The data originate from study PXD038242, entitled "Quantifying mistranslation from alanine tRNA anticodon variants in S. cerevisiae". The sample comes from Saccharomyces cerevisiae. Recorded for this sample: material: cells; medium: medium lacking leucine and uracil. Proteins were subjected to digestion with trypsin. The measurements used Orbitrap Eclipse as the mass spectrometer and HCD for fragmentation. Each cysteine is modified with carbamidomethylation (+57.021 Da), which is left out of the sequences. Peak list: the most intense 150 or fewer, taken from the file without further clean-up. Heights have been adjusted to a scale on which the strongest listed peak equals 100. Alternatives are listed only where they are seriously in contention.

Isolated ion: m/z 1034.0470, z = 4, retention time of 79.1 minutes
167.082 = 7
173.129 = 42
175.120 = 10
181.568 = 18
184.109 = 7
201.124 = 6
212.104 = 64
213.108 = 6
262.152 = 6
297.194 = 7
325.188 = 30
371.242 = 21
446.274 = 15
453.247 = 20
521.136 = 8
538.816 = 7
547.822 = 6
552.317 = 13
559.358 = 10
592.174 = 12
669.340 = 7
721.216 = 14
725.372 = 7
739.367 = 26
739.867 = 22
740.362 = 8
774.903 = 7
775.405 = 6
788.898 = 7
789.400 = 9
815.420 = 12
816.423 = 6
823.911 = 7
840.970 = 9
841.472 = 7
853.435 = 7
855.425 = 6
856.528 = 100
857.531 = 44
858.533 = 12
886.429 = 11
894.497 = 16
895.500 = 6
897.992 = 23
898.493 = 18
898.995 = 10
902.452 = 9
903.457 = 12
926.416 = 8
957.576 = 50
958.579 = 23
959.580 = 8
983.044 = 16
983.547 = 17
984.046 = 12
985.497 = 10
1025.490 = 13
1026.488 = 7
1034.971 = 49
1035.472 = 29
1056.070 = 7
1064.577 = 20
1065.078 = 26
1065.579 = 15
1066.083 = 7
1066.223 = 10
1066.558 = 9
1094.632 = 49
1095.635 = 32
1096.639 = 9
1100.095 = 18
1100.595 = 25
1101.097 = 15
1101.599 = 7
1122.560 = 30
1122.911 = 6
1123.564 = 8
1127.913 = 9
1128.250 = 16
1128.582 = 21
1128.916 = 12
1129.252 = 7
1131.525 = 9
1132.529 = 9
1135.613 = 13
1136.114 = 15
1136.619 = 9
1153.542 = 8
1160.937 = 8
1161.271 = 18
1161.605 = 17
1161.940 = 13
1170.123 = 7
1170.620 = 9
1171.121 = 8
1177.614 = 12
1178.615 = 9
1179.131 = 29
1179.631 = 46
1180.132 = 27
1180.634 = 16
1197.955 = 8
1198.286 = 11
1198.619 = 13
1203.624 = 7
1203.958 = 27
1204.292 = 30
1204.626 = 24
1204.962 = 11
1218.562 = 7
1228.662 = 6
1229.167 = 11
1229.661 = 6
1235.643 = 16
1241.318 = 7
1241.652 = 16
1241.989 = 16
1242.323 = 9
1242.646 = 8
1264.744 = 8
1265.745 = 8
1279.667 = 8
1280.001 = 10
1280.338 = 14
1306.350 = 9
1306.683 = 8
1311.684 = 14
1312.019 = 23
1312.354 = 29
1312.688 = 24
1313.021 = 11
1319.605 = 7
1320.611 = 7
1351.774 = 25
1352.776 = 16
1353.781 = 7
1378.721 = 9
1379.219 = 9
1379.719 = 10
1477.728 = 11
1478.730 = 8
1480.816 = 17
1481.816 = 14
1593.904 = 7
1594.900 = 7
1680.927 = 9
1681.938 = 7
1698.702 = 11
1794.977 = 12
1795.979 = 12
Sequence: SLPNIQVWRPADGNEVSAAYK[Acetyl]NSLESK[Acetyl]HTPSIIALSR - 90%
Elemental formula: C182H290N52O58
Calculated monoisotopic mass: 4132.1342 Da
Error: +6.0 ppm
Matched intensity: 66%
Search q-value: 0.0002
Taxon: Saccharomyces cerevisiae
Neutral mass: 4132.159 Da
What each peak is: 173.129 = a_2+, 175.120 = y_1+, 184.109 = internal PN-CO, 201.124 = b_2+, 212.104 = internal PN, 213.108 = internal PN isotope, 262.152 = y_2+, 325.188 = internal LPN, 446.274 = y_4+, 453.247 = internal PNIQ, 538.816 = y_10-H2O++, 547.822 = y_10++, 552.317 = internal PNIQV, 559.358 = y_5+, 774.903 = b_14++, 775.405 = b_14++ isotope, 840.970 = y_15++, 841.472 = y_15++ isotope, 856.528 = y_8+, 857.531 = y_8+ isotope, 858.533 = y_8+ 2nd isotope, 897.992 = y_16++, 898.493 = y_16++ isotope, 898.995 = y_16++ 2nd isotope, 957.576 = y_9+, 958.579 = y_9+ isotope, 959.580 = y_9+ 2nd isotope, 983.044 = y_17++, 983.547 = y_17++ isotope, 984.046 = y_17++ 2nd isotope, 1056.070 = y_18-NH3++, 1064.577 = y_18++, 1065.078 = y_18++ isotope, 1065.579 = y_18++ 2nd isotope, 1066.083 = y_18++ 3rd isotope, 1100.095 = y_19++, 1100.595 = y_19++ isotope, 1101.097 = y_19++ 2nd isotope, 1101.599 = y_19++ 3rd isotope, 1127.913 = y_30+++, 1128.250 = y_30+++ isotope, 1128.582 = y_30+++ 2nd isotope, 1128.916 = y_30+++ 3rd isotope, 1135.613 = y_20++, 1136.114 = y_20++ isotope, 1136.619 = y_20++ 2nd isotope, 1160.937 = y_31+++, 1161.271 = y_31+++ isotope, 1161.605 = y_31+++ 2nd isotope, 1161.940 = y_31+++ 3rd isotope, 1170.123 = y_21-H2O++, 1170.620 = y_21-H2O++ isotope, 1171.121 = y_21-H2O++ 2nd isotope, 1179.131 = y_21++, 1179.631 = y_21++ isotope, 1180.132 = y_21++ 2nd isotope, 1180.634 = y_21++ 3rd isotope, 1203.624 = y_32+++, 1203.958 = y_32+++ isotope, 1204.292 = y_32+++ 2nd isotope, 1204.626 = y_32+++ 3rd isotope, 1228.662 = y_22++, 1229.167 = y_22++ isotope, 1229.661 = y_22++ 2nd isotope, 1241.318 = y_33+++, 1241.652 = y_33+++ isotope, 1241.989 = y_33+++ 2nd isotope, 1242.323 = y_33+++ 3rd isotope, 1264.744 = y_11+, 1265.745 = y_11+ isotope, 1311.684 = y_35+++, 1312.019 = y_35+++ isotope, 1312.354 = y_35+++ 2nd isotope, 1312.688 = y_35+++ 3rd isotope, 1351.774 = y_12+, 1352.776 = y_12+ isotope, 1353.781 = y_12+ 2nd isotope, 1378.721 = y_25++, 1379.219 = y_25++ isotope, 1379.719 = y_25++ 2nd isotope, 1480.816 = y_13+, 1481.816 = y_13+ isotope, 1593.904 = y_14+, 1594.900 = y_14+ isotope, 1680.927 = y_15+, 1681.938 = y_15+ isotope, 1794.977 = y_16+, 1795.979 = y_16+ isotope